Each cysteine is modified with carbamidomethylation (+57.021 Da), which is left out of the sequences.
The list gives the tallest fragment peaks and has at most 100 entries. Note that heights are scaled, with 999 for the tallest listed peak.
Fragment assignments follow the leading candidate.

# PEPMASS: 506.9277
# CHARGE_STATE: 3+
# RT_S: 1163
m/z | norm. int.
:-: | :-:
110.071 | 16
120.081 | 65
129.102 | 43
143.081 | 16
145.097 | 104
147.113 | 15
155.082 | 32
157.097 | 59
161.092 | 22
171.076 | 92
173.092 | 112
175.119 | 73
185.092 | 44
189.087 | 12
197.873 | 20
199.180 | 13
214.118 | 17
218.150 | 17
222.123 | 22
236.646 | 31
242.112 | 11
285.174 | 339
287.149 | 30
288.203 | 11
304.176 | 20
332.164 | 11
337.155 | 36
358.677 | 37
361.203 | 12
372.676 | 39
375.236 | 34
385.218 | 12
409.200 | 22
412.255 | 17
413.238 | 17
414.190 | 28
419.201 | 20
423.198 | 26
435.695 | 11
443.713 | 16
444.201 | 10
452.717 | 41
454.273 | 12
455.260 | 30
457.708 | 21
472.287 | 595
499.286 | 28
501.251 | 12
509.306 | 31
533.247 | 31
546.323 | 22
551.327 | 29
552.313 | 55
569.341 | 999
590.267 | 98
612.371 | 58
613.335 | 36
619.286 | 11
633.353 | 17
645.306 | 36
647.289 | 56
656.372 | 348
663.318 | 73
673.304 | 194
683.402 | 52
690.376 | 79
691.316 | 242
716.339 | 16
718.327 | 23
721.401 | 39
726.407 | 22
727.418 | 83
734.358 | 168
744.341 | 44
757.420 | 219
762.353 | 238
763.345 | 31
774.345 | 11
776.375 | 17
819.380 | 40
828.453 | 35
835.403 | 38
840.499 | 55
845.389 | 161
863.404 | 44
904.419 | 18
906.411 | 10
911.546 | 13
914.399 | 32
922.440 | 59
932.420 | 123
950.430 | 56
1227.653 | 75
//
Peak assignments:
mz,ion
175.12,y1 +R
288.20,y2 +I
375.24,y3 +S
472.29,y4 +P
236.65,y4++
569.34,y5 +P
285.17,y5++
656.37,y6 +S
757.42,y7 +T
828.45,y8 +A
304.18,b2 +FR
419.20,b3 +D
533.25,b5 +GG
590.27,b6 +G
691.32,b7 +T
762.35,b8 +A
863.40,b9 +T
950.43,b10 +S
454.27,y4-H2O
455.26,y4-NH3
551.33,y5-H2O
552.31,y5-NH3
287.15,b2-NH3
673.30,b7-H2O
337.16,b7-H2O++
744.34,b8-H2O
372.68,b8-H2O++
845.39,b9-H2O
423.20,b9-H2O++
932.42,b10-H2O
663.32,a7
734.36,a8
835.40,a9
922.44,a10
501.25,prec-NH3+++
145.10,internal-TA-CO
155.08,internal-TA-H2O
157.10,internal-SP-CO
161.09,internal-TS-CO
171.08,internal-TS-H2O
173.09,internal-TA
185.09,internal-SP
189.09,internal-TS
120.08,imm(F)
Proposed peptide: FRDGGGTATSPPSIR (99%)
Precursor mass error: +1.7 ppm; Intensity explained: 79%; Source protein: CCCH zinc finger and SMR domain-containing protein (SMACR_00369, A0A8S8ZP15); Protein positions: 54-68; Neutral mass: 1517.761 Da; Residues the ladder does not order: F1-R2

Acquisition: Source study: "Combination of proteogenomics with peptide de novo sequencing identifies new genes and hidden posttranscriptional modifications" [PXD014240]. Taxon: Sordaria macrospora. Conditions of this sample: strain: R19027 (wild type); genotype: wild type; genome: PRJNA391581; material: mycelium; time: 7 days; medium: BMM liquid medium; method: trypsin digestion, pH 8. The digesting enzyme was trypsin.